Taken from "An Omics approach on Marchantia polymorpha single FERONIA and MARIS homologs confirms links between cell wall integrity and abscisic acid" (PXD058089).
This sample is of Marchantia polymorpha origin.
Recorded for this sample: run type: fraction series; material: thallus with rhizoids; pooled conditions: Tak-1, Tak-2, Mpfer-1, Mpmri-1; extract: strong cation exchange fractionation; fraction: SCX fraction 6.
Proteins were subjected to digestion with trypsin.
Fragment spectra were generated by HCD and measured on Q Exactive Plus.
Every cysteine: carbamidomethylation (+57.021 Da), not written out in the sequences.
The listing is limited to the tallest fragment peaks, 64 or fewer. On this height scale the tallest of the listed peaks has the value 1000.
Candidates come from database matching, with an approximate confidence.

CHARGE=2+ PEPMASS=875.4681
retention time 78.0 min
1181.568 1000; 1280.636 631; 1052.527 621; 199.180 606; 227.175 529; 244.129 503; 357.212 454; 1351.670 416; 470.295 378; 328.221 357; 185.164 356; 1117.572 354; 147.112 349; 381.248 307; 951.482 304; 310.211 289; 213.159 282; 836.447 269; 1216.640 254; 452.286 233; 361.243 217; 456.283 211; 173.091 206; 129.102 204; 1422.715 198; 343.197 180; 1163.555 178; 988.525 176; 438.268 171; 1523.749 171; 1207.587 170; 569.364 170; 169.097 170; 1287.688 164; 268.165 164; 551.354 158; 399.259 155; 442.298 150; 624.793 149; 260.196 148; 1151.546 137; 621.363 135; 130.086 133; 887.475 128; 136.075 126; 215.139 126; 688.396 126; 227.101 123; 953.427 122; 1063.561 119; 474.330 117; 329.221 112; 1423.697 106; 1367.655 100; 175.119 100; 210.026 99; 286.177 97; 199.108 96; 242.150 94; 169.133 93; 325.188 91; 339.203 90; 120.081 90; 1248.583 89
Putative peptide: LLTAAVETDSQM[Oxidation]LTLK
Probability: 99%
Next best: none close
PTMs: oxidation on M12 | Theoretical neutral mass: 1748.9230 Da | Error: -0.8 ppm | Matched intensity: 76% | Bond coverage: 13 of 15 | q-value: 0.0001 | Order taken from the database: S10-Q11
Fragment annotation: y10 = 1181.568, y11 = 1280.636, y9 = 1052.527, a2 = 199.180, b2 = 227.175, TAA internal = 244.129, LTAA internal = 357.212, y12 = 1351.670, b5 = 470.295, b3 = 328.221, y10-CH4SO = 1117.572, y1 = 147.112, b4-H2O = 381.248, y8 = 951.482, b3-H2O = 310.211, y7 = 836.447, y11-CH4SO = 1216.640, b5-H2O = 452.286, y3 = 361.243, TA internal = 173.091, y1-H2O = 129.102, y13 = 1422.715, TAAV internal = 343.197, y10-H2O = 1163.555, y9-CH4SO = 988.525, y14 = 1523.749, b6 = 569.364, LTA-H2O internal = 268.165, b6-H2O = 551.354, b4 = 399.259, a5 = 442.298, y2 = 260.196, y5 = 621.363, y1-NH3 = 130.086, y8-CH4SO = 887.475, LT internal = 215.139, y4 = 474.330, LTA internal = 286.177, AAV internal = 242.150